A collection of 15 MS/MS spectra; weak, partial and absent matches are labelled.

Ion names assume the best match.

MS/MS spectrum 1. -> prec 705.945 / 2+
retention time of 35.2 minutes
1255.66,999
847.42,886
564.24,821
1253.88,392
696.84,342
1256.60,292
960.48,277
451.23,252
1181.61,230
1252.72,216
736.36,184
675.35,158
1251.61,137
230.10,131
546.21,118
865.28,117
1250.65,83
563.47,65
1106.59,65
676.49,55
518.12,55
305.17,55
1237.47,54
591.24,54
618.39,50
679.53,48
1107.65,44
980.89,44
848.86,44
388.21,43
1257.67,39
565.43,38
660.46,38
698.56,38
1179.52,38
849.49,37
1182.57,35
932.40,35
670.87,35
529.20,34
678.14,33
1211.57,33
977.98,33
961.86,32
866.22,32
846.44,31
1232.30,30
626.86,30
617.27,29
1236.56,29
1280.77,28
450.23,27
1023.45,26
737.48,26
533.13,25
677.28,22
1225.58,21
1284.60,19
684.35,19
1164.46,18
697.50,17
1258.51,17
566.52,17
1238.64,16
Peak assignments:
451.23	y1 +K[TMTpro]
564.24	y2 +L
736.36	y4 +GD
865.28	y5 +E
546.21	b2 +K[TMTpro]L
675.35	b3 +E
847.42	b5 +GD
960.48	b6 +L
529.20	b2-NH3
696.84	p-H2O++
565.43	y2 13C
676.49	b3 13C
737.48	y4 13C
866.22	y5 13C
Peptide call: K[TMTpro]LEGDLK[TMTpro] (25%); alternatively K[TMTpro]LEGDIK[TMTpro] (25%); alternatively K[TMTpro]IEGDLK[TMTpro] (25%)
I/L variants: identical fragment masses.

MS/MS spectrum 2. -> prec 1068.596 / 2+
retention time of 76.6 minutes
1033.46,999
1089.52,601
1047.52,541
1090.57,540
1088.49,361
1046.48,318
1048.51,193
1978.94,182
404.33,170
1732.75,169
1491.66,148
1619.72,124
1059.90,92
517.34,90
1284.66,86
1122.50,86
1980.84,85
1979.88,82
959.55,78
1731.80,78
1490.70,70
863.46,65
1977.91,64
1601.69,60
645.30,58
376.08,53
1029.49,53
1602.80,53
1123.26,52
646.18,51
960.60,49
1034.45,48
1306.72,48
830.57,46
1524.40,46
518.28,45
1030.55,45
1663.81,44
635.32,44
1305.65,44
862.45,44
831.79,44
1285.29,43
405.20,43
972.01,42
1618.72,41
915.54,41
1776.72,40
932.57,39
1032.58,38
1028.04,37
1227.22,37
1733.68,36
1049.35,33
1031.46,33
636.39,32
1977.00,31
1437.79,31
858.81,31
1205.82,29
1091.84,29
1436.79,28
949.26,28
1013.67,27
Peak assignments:
862.45	y7
1088.49	y9 +PE
1490.70	y13
1618.72	y14 +Q
1731.80	y15 +I
404.33	b1 +[TMTpro]-V
517.34	b2 +I
645.30	b3 +Q
932.57	b6 +GQ[Deamidated]T
1047.52	b7 +D
1436.79	b10 +PEY
1601.69	y14-NH3
915.54	b6-NH3
1029.49	b7-H2O
1059.90	p-NH3++
405.20	b1 13C
1048.51	b7 13C
1437.79	b10 13C
1602.80	y14-NH3 13C
Peptide call: [TMTpro]-VIQGQ[Deamidated]TDPEYLLLGQR picked at isotope +1 (50%)

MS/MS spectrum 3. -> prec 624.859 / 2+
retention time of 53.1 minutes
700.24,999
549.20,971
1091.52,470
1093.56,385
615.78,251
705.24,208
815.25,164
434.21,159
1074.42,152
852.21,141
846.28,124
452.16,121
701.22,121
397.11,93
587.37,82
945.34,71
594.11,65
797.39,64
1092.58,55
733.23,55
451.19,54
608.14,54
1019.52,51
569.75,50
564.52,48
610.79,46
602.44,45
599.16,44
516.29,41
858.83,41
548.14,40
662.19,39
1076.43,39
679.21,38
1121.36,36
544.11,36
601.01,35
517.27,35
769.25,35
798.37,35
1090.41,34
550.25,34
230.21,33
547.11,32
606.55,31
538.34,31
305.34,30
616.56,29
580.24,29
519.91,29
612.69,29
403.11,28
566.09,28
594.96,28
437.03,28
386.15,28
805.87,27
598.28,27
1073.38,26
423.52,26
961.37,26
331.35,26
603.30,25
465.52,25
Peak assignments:
403.11	y3 +VER
516.29	y4 +I
587.37	y5 +A
700.24	y6 +I
815.25	y7 +N[Deamidated]
434.21	b1 +[TMTpro]-E
549.20	b2 +N[Deamidated]
662.19	b3 +I
733.23	b4 +A
846.28	b5 +I
945.34	b6 +V
1074.42	b7 +E
705.24	a4
615.78	p-H2O++
550.25	b2 13C
701.22	y6 13C
Peptide call: [TMTpro]-EN[Deamidated]IAIVER (99%)
Formula: C48[13C]7H94N12[15N]2O18
Order not shown by the fragments: none

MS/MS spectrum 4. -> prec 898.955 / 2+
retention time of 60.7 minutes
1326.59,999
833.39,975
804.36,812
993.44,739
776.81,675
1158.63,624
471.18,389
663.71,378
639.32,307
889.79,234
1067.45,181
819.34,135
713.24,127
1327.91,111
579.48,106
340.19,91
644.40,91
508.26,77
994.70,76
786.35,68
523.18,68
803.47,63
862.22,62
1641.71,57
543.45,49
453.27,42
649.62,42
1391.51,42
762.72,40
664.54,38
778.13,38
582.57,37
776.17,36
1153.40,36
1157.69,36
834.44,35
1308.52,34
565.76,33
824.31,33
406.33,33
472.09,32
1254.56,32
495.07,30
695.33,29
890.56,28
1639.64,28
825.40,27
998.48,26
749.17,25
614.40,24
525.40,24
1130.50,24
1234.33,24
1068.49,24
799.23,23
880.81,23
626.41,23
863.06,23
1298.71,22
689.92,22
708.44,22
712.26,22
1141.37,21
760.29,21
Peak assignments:
471.18	y4
639.32	y6 +PA
993.44	y9 +PPC[Carbamidomethyl]
1254.56	y11 +TC[Carbamidomethyl]
1391.51	y12 +H
406.33	b1 +[TMTpro]-T
644.40	b3 +HT
804.36	b4 +C[Carbamidomethyl]
998.48	b6 +PP
1158.63	b7 +C[Carbamidomethyl]
1326.59	b9 +PA
663.71	b9++
776.81	b11++ +PE
833.39	b12++ +L
453.27	y4-H2O
626.41	b3-H2O
786.35	b4-H2O
1308.52	b9-H2O
1130.50	a7
889.79	p-H2O++
472.09	y4 13C
Peptide call: [TMTpro]-THTC[Carbamidomethyl]PPC[Carbamidomethyl]PAPELL (99%)
Formula: C72[13C]7H126N18[15N]2O23S2
Order not shown by the fragments: P8-A9, P10-E11

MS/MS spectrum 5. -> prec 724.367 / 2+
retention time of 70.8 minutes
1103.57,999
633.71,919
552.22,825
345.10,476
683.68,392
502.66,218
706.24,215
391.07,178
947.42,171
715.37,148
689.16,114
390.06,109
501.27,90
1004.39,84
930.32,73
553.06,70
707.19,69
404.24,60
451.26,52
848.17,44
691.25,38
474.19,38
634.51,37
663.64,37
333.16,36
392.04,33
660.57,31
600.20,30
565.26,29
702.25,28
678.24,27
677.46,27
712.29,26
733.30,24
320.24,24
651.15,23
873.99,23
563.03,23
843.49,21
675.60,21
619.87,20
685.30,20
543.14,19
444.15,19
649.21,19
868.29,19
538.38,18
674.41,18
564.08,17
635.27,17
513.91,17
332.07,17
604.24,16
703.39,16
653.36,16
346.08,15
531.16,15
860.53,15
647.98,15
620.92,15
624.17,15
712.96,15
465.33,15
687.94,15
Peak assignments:
345.10	y2 +YY
501.27	y4 +GV
600.20	y5 +V
404.24	b1 +[TMTpro]-V
733.30	b4 +EAE
947.42	b6 +DV
1004.39	b7 +G
1103.57	b8 +V
Peptide call: [TMTpro]-VEAEDVGVYY (99%)
Formula: C60[13C]7H99N11[15N]2O22
Order not shown by the fragments: E2-E4

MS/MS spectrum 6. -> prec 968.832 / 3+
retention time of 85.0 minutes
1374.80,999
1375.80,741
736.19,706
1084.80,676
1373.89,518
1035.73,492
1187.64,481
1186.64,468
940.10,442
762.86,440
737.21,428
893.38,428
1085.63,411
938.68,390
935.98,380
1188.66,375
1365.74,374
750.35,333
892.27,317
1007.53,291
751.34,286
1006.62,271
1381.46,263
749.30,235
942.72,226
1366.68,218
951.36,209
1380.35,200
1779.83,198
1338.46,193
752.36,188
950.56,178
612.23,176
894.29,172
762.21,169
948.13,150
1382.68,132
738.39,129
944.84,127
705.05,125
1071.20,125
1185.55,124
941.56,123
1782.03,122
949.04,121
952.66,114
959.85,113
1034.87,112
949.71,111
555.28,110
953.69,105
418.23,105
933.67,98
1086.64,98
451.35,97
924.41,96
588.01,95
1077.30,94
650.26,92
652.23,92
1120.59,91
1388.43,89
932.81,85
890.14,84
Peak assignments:
736.19	y5
418.23	y6++ +V
892.27	y7 +G
555.28	b4++
612.23	b5++ +L
705.05	b6++ +W
762.86	b7++ +D
893.38	b9++ +TC[Carbamidomethyl]
1006.62	b11++ +NI
1034.87	b12++ +G
1084.80	b13++ +V
952.66	a3
737.21	y5 13C
Peptide call: [TMTpro]-WK[TMTpro]GELWDTC[Carbamidomethyl]NIGVPWYDR picked at isotope +1 (80%); alternatively [TMTpro]-WK[TMTpro]GELWDTC[Carbamidomethyl]N[Deamidated]IGVPWYDR (20%)
Deamidation and a 13C precursor both add about 1 Da.
Source protein: Glycogen [starch] synthase, muscle (GYS1, P13807)

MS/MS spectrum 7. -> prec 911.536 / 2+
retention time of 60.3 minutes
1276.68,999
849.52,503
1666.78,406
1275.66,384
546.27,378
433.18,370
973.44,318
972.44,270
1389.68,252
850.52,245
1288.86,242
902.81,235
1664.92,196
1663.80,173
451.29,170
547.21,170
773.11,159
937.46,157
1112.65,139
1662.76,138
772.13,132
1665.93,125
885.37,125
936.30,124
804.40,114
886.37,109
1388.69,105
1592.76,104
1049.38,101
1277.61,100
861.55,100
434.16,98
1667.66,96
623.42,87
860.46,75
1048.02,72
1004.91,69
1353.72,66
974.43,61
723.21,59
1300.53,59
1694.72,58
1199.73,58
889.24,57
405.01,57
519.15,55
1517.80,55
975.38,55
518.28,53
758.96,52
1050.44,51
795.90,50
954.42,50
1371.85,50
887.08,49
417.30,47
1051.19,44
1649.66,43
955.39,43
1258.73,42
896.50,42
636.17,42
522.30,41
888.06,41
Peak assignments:
451.29	y1 +K[TMTpro]
522.30	y2 +A
623.42	y3 +T
849.52	y5 +PE
936.30	y6 +S
1049.38	y7 +L
1275.66	y9 +PE
1388.69	y10 +L
433.18	b1 +[TMTpro]-Q
546.27	b2 +L
772.13	b4 +PE
885.37	b5 +L
972.44	b6 +S
1258.73	y9-NH3
954.42	b6-H2O
1353.72	b10-NH3
405.01	a1
518.28	a2
902.81	p-NH3++
434.16	b1 13C
547.21	b2 13C
850.52	y5 13C
1050.44	y7 13C
Peptide call: [TMTpro]-QLPELSPETAK[TMTpro] picked at isotope +1 (99%)
Formula: C69[13C]14H139N15[15N]4O25
Source protein: Isoform 10 of Sorbin and SH3 domain-containing protein 2 (SORBS2, O94875-10)
Order not shown by the fragments: P3-E4, P7-E8

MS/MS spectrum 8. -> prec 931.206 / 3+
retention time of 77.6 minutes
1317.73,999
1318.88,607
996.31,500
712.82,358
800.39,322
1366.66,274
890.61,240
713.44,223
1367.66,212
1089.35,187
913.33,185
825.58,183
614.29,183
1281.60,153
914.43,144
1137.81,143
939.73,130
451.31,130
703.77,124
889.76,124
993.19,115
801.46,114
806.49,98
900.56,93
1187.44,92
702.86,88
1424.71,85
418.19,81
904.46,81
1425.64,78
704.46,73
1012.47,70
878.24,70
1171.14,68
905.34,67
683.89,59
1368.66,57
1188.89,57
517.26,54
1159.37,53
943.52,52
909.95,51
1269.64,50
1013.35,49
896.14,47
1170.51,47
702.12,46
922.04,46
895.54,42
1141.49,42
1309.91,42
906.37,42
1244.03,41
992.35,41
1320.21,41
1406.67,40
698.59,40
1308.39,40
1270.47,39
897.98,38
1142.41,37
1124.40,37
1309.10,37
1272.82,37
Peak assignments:
451.31	y1 +K[TMTpro]
614.29	y2 +Y
800.39	y3 +W
913.33	y4 +I
1012.47	y5 +V
1141.49	y6 +E
1269.64	y8 +GA
1366.66	y9 +P
683.89	y9++
943.52	y11++ +SK[TMTpro]
993.19	y12++ +V
1137.81	y14++ +C[Carbamidomethyl]E
1187.44	y15++ +V
418.19	b1 +[TMTpro]-L
517.26	b2 +V
806.49	b4 +C[Carbamidomethyl]E
992.35	b6 +VS
1424.71	b7 +K[TMTpro]
712.82	b7++
825.58	b10++ +PGA
889.76	b11++ +E
939.73	b12++ +V
996.31	b13++ +I
1089.35	b14++ +W
1170.51	b15++ +Y
895.54	y4-H2O
1406.67	b7-H2O
801.46	y3 13C
1013.35	y5 13C
1142.41	y6 13C
1270.47	y8 13C
1367.66	y9 13C
1425.64	b7 13C
Peptide call: [TMTpro]-LVC[Carbamidomethyl]EVSK[TMTpro]PGAEVIWYK[TMTpro] picked at isotope +1 (99%)
Formula: C111[13C]21H211N23[15N]6O33S
Source protein: Titin (TTN, Q8WZ42)
Order not shown by the fragments: C3-E4, G9-A10

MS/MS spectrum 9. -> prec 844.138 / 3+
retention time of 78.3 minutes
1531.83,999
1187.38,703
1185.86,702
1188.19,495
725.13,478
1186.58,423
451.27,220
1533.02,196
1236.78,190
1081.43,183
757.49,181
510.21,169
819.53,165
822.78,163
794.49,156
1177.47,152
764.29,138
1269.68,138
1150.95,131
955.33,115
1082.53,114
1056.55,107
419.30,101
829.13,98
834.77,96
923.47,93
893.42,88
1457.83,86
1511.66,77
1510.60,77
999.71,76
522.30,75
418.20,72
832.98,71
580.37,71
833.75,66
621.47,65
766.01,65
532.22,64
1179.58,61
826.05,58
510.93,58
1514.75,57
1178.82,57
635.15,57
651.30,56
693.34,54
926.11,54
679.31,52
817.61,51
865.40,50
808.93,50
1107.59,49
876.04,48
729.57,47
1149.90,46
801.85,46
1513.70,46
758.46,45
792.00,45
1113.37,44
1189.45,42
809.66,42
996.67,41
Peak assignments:
451.27	y1 +K[TMTpro]
522.30	y2 +A
621.47	y3 +V
510.21	y6++ +RIE
725.13	y10++
832.98	y12++ +TD
926.11	y13++ +W
999.71	y14++ +F
1056.55	y15++ +I
419.30	b1 +[TMTpro]-N
532.22	b2 +I
679.31	b3 +F
865.40	b4 +W
1081.43	b6 +TD
1510.60	b10
955.33	b13++ +RIE
651.30	a3
1082.53	b6 13C
1511.66	b10 13C
Peptide call: [TMTpro]-NIFWTDSNLDRIEVAK[TMTpro] picked at isotope +1 (99%)
Formula: C102[13C]14H183N25[15N]4O33
Source protein: Nidogen-1 (NID1, P14543)
Order not shown by the fragments: T5-D6, S7-D10, R11-E13

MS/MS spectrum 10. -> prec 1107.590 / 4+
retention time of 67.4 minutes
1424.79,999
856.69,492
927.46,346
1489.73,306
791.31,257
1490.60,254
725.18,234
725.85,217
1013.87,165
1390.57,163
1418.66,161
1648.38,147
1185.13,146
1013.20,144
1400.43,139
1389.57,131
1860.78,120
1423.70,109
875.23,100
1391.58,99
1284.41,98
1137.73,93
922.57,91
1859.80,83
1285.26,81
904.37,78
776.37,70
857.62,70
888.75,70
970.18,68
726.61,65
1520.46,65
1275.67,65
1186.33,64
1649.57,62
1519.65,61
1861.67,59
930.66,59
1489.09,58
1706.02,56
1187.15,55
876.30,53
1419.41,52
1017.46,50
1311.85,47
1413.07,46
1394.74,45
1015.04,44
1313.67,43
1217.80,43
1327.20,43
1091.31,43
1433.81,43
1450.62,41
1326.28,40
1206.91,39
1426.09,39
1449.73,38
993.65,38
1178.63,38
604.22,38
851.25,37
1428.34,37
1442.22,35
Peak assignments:
776.37	y6
875.23	y7 +V
1091.31	y9 +TD
1178.63	y10 +S
1389.57	y12 +PN
1859.80	y16
930.66	y16++
1326.28	y20++
1489.09	y23++ +PTQ
604.22	b3 +[TMTpro]-EGL
904.37	b6 +NSV
1017.46	b7 +I
1449.73	b8 +K[TMTpro]
725.85	b8++
1284.41	b15++
856.69	b15+++
1519.65	b19++
1013.20	b19+++
927.46	b17+++ or y21+++
1390.57	b17++ or y21++
876.30	y7 13C
1450.62	b8 13C
Peptide call: [TMTpro]-EGLNSVIK[TMTpro]PTQYK[TMTpro]PVPDEEPNSTDVEETLER picked at isotope +1 (80%); alternatively [TMTpro]-EGLNSVIK[TMTpro]PTQYK[TMTpro]PVPDEEPN[Deamidated]STDVEETLER (5%)
Source protein: Tropomodulin-1 (TMOD1, P28289)

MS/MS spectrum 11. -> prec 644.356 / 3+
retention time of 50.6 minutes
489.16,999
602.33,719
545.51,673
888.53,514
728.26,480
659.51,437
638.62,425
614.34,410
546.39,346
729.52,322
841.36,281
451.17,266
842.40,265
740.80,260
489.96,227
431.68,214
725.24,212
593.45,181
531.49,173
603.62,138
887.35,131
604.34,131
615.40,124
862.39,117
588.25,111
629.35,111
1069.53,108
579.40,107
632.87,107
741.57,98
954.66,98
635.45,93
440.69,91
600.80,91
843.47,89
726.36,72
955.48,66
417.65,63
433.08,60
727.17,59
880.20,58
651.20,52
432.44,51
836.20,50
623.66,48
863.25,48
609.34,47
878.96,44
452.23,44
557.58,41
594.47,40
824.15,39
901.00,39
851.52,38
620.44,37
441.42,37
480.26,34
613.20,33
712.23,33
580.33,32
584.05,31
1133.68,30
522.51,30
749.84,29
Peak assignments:
451.17	y1 +K[TMTpro]
614.34	y2 +Y
728.26	y3 +N
841.36	y4 +I
1069.53	y6 +N[Deamidated]I
603.62	y7++ +H
749.84	y9++ +YE
433.08	b1 +[TMTpro]-Q
725.24	b3 +YE
862.39	b4 +H
431.68	b4++
489.16	b5++ +N[Deamidated]
545.51	b6++ +I
602.33	b7++ +I
659.51	b8++ +N
740.80	b9++ or y9-H2O++
638.62	p-H2O+++
452.23	y1 13C
615.40	y2 13C
726.36	b3 13C
863.25	b4 13C
Peptide call: [TMTpro]-QYEHN[Deamidated]IINYK[TMTpro] (90%); alternatively [TMTpro]-QYEHNIIN[Deamidated]YK[TMTpro] (10%)
The doubt is over which residue is modified.
Formula: C76[13C]14H137N17[15N]4O25
Source protein: Alpha-actinin-2 (ACTN2, P35609)
Order not shown by the fragments: Y2-E3

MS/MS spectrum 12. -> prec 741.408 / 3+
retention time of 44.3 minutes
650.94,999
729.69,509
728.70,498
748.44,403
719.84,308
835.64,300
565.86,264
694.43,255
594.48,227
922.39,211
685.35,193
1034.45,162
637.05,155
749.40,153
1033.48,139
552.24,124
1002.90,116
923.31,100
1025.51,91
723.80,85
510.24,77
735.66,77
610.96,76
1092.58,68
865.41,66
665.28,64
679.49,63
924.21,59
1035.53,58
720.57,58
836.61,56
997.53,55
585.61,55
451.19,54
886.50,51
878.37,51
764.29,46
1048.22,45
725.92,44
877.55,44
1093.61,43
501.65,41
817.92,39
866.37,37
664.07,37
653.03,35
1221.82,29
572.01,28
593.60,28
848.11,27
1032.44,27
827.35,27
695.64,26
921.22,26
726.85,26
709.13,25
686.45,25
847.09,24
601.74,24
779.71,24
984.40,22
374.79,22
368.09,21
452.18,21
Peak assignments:
451.19	y1 +K[TMTpro]
552.24	y2 +T
748.44	y4 +PV
835.64	y5 +S
922.39	y6 +S
1092.58	y8 +GL
679.49	y10++ +HQ
729.69	y11++ +T
665.28	b3 +[TMTpro]-AC[Carbamidomethyl]E
764.29	b4 +V
865.41	b5 +T
565.86	b7++ +HQ
594.48	b8++ +G
650.94	b9++ +L
694.43	b10++ +S
886.50	b14++
984.40	b6-H2O
685.35	b10-H2O++
728.70	b11-H2O++
452.18	y1 13C
749.40	y4 13C
836.61	y5 13C
866.37	b5 13C
923.31	y6 13C
1093.61	y8 13C
Peptide call: [TMTpro]-AC[Carbamidomethyl]EVTHQGLSSPVTK[TMTpro] (99%)
Formula: C83[13C]14H162N22[15N]4O30S
Order not shown by the fragments: A1-E3, H6-Q7, P12-V13

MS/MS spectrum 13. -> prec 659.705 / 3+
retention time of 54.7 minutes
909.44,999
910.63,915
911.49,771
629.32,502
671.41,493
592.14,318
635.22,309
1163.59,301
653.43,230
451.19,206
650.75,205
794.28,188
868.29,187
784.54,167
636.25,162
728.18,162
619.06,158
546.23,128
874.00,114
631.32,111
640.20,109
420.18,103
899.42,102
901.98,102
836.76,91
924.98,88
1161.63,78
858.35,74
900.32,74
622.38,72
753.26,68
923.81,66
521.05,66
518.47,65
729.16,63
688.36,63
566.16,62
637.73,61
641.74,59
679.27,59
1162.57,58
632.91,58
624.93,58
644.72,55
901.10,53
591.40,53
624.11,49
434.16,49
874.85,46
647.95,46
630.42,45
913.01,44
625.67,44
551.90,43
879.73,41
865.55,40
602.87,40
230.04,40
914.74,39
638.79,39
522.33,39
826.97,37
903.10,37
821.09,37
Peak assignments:
522.33	y4
635.22	y5 +I
521.05	b2 +[TMTpro]-SE
679.27	b4 +AS
794.28	b5 +D
671.41	b7++ +K[TMTpro]D
784.54	b9++ +IL
901.98	b11++ +FS
640.20	y8-H2O++
592.14	b3 or y7++
728.18	y10++ or b8++
653.43	p-H2O+++
636.25	y5 13C
Peptide call: [TMTpro]-SEASDK[TMTpro]DILFSR picked at isotope +1 (99%)
Formula: C74[13C]14H144N18[15N]4O28
Source protein: Isoform 6 of Titin (TTN, Q8WZ42-6)
Order not shown by the fragments: S1-E2, A3-S4, K6-D7, F10-S11

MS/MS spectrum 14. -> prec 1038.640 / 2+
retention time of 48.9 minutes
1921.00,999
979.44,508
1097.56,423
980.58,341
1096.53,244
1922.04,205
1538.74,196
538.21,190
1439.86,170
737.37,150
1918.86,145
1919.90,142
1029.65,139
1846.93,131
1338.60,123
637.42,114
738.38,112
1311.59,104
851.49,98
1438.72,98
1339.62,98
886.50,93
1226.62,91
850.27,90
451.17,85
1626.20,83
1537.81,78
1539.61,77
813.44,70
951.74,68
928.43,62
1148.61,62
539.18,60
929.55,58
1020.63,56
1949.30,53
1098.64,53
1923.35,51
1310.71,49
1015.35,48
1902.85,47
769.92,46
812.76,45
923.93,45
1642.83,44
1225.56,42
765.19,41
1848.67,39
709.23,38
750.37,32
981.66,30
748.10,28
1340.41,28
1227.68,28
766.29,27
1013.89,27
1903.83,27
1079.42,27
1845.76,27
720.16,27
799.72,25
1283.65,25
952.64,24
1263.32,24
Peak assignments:
451.17	y1 +K[TMTpro]
538.21	y2 +S
637.42	y3 +V
928.43	y5 +YQ
1096.53	y7 +PA
1225.56	y8 +E
1338.60	y9 +L
737.37	b1 +[TMTpro]-K[TMTpro]
850.27	b2 +L
979.44	b3 +E
1310.71	b6 +PAY
1438.72	b7 +Q
1537.81	b8 +V
1079.42	y7-NH3
539.18	y2 13C
980.58	b3 13C
1339.62	y9 13C
Peptide call: [TMTpro]-K[TMTpro]LEPAYQVSK[TMTpro] picked at isotope +1 (95%)
Formula: C77[13C]21H162N16[15N]6O25
Source protein: Myosin-binding protein C, cardiac-type (MYBPC3, Q14896)
Order not shown by the fragments: P4-A5

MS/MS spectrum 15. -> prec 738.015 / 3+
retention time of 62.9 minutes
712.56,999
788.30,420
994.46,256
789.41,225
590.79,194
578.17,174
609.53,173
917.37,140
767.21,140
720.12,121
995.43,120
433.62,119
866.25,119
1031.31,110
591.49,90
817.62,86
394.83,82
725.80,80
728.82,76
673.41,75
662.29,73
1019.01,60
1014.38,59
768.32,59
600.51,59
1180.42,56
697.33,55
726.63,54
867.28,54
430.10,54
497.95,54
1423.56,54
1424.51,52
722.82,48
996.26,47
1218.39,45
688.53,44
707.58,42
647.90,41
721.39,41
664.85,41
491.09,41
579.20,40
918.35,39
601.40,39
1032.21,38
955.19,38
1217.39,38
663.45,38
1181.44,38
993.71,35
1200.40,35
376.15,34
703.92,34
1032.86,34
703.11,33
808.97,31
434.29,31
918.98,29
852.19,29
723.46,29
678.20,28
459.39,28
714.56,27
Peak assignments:
376.15	y4
491.09	y5 +D
578.17	y6 +S
788.30	y8 +PI
394.83	y8++
917.37	y9 +E
459.39	y9++
1031.31	y10 +N
1217.39	y11 +W
609.53	y11++
722.82	y13++ +VQ
767.21	b4
866.25	b5 +V
433.62	b5++
994.46	b6 +Q
1180.42	b7 +W
590.79	b7++
647.90	b8++ +N
1423.56	b9 +E
712.56	b9++
817.62	b11++ +PI
1019.01	b16++
579.20	y6 13C
768.32	b4 13C
789.41	y8 13C
867.28	b5 13C
995.43	b6 13C
1032.21	y10 13C
1181.44	b7 13C
1424.51	b9 13C
Peptide call: [TMTpro]-DSMEVQWNEPISDGGSR picked at isotope +1 (99%)
Formula: C86[13C]7H144N24[15N]2O34S
Source protein: Titin (TTN, Q8WZ42)
Order not shown by the fragments: D1-E4, P10-I11, G14-S16

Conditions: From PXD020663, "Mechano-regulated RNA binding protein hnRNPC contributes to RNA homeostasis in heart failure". Biological source: Homo sapiens. FASP tryptic digestion, TMTpro 16-plex or TMT 10-plex labelling, basic reversed-phase prefractionation into 10 concatenated fractions, nanoLC on C18 Orbitrap Fusion Lumos, data-dependent SPS-MS3 reporter quantitation. Proteolytic enzyme: trypsin. Acquired on Orbitrap Fusion Lumos with CID. MS2 resolution: low (0.5 m/z tolerance).